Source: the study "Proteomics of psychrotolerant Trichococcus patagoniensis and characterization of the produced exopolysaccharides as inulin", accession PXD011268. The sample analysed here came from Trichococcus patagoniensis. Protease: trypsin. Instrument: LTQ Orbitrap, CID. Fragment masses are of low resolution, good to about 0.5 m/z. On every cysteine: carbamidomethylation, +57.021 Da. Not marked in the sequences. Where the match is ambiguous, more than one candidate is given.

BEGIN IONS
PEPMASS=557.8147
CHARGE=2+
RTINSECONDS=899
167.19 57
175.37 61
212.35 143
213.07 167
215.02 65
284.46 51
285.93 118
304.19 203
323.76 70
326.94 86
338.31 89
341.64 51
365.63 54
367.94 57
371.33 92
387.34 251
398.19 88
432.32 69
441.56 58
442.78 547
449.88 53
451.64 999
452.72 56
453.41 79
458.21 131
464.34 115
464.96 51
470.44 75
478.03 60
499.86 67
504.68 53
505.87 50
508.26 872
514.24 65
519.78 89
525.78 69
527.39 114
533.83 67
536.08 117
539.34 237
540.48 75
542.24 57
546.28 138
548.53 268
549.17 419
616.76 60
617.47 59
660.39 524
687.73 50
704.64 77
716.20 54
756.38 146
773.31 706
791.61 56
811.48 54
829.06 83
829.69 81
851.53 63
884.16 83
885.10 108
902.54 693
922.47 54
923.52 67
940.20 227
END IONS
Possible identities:
  VLELNNKER - 99%
Modified residues: none
Theoretical neutral mass: 1113.6142 Da
Precursor mass error: +0.6 ppm
Matched intensity: 59%
Cleavages seen: 7 of 8
Protein match: Glycosyltransferase involved in cell wall biosynthesis (C8U37_10237, A0A2T5IQ29)
Organism: Trichococcus patagoniensis
Order taken from the database: E8-R9
Fragment ions: [(451.64, "y7++"), (508.26, "y8++"), (773.31, "y6"), (902.54, "y7"), (442.78, "y7-H2O++"), (660.39, "y5"), (549.17, "prec-H2O++"), (387.34, "y6++"), (304.19, "y2"), (213.07, "b2"), (756.38, "y6-NH3"), (546.28, "y4"), (432.32, "y3"), (923.52, "b8-NH3"), (922.47, "b8-H2O"), (811.48, "b7")]